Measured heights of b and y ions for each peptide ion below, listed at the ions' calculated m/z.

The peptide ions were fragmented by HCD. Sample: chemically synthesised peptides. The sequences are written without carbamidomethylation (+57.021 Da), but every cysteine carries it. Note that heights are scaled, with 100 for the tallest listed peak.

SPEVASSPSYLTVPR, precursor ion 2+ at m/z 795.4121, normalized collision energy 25
175.119 2 y1
185.092 16 b2
272.172 28 y2
314.135 60 b3
371.240 7 y3
413.203 45 b4
466.764 2 y8^2+
472.288 7 y4
484.240 38 b5
571.272 13 b6
585.372 7 y5
638.848 2 y12^2+
658.304 9 b7
748.435 3 y6
751.896 9 y14^2+
835.467 3 y7
932.520 100 y8
1019.552 44 y9
1106.584 81 y10
1118.536 2 b11
1177.621 91 y11
1219.584 2 b12
1276.690 22 y12
1318.652 3 b13
1405.732 10 y13

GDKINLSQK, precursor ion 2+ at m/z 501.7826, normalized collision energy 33
147.113 66 y1
173.056 8 b2
275.171 23 y2
301.151 17 b3
362.203 66 y3
414.235 41 b4
415.758 32 y7^2+
473.272 10 y8^2+
475.287 28 y4
528.278 16 b5
589.330 100 y5
641.362 13 b6
702.414 89 y6
830.509 13 y7
856.452 4 b8

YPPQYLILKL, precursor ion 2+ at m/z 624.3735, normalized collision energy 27
132.102 5 y1
260.197 12 y2
261.123 34 b2
358.176 2 b3
373.281 5 y3
486.235 2 b4
486.365 2 y4
494.315 22 y8^2+
542.842 85 y9^2+
649.298 2 b5
762.382 3 b6
762.512 5 y6
875.466 10 b7
890.571 3 y7
987.624 100 y8
1084.677 4 y9

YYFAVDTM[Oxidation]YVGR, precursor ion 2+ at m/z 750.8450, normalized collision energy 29
175.119 8 y1
232.140 22 y2
327.134 100 b2
331.209 7 y3
371.681 3 y6^2+
474.202 44 b3
478.729 7 y8^2+
494.272 12 y4
545.239 21 b4
587.782 8 y10^2+
641.308 9 y5
644.308 4 b5
669.313 2 y11^2+
742.355 42 y6
857.382 87 y7
956.451 64 y8
1027.488 64 y9
1174.556 71 y10
1337.620 5 y11

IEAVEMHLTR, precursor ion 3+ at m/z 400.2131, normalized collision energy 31
175.119 33 y1
243.134 20 b2
263.658 29 y4^2+
276.167 28 y2
314.171 3 b3
329.179 21 y5^2+
389.251 48 y3
393.700 20 y6^2+
443.234 28 y7^2+
478.753 20 y8^2+
526.310 76 y4
543.274 6 y9^2+
657.350 67 y5
786.393 100 y6
885.461 25 y7

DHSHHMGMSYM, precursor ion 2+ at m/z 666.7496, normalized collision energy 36
150.058 44 y1
253.093 100 b2
307.625 21 b5^2+
313.122 44 y2
340.125 18 b3
373.145 17 b6^2+
400.154 5 y3
401.656 96 b7^2+
467.176 26 b8^2+
477.184 26 b4
497.191 2 y8^2+
510.692 29 b9^2+
609.236 2 y10^2+
614.243 36 b5
745.283 13 b6
802.305 17 b7
856.315 9 y7
933.345 9 b8
993.374 2 y8
1020.377 6 b9
1080.406 5 y9

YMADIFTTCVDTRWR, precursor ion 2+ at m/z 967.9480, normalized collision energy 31
175.119 11 y1
295.111 14 b2
361.198 4 y2
366.148 5 b3
481.175 17 b4
496.740 2 y7^2+
517.299 2 y3
547.264 2 y8^2+
594.259 7 b5
597.788 5 y9^2+
618.347 54 y4
671.322 7 y10^2+
727.864 100 y11^2+
733.374 4 y5
741.328 5 b6
785.378 7 y12^2+
820.896 9 y13^2+
832.442 1 y6
842.375 2 b7
886.416 4 y14^2+
943.423 2 b8
992.473 3 y7
1093.521 3 y8
1194.568 6 y9
1317.549 9 b11
1341.637 7 y10
1574.698 5 b13
1760.777 3 b14

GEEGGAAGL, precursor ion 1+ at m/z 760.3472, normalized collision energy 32
132.102 17 y1
187.071 100 b2
189.123 41 y2
260.160 53 y3
316.114 39 b3
331.198 13 y4
373.135 28 b4
430.157 15 b5
445.241 22 y6
501.194 67 b6
572.231 46 b7
574.283 18 y7
629.253 13 b8

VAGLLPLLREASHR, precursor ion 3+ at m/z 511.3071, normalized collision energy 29
171.113 13 b2
175.119 8 y1
228.134 6 b3
341.218 3 b4
539.809 30 y9^2+
596.352 24 y10^2+
652.893 5 y11^2+
681.404 100 y12^2+
716.923 55 y13^2+

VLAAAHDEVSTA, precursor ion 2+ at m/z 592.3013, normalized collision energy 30
191.103 100 y2
213.160 75 b2
278.135 24 y3
284.197 19 b3
404.203 13 b8^2+
453.738 5 b9^2+
563.330 15 b6
678.357 11 b7
758.332 5 y7
807.400 80 b8
900.406 6 y9
906.468 96 b9
971.443 60 y10
993.500 49 b10
1084.527 7 y11

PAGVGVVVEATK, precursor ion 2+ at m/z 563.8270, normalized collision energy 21
147.113 3 y1
169.097 34 b2
226.119 15 b3
248.160 3 y2
319.198 6 y3
325.187 61 b4
382.208 8 b5
448.240 7 y4
481.277 17 b6
547.309 11 y5
580.345 10 b7
646.377 27 y6
679.414 3 b8
745.445 12 y7
802.467 100 y8
808.456 6 b9
879.493 3 b10
901.535 10 y9
958.557 75 y10
980.541 2 b11
1029.594 24 y11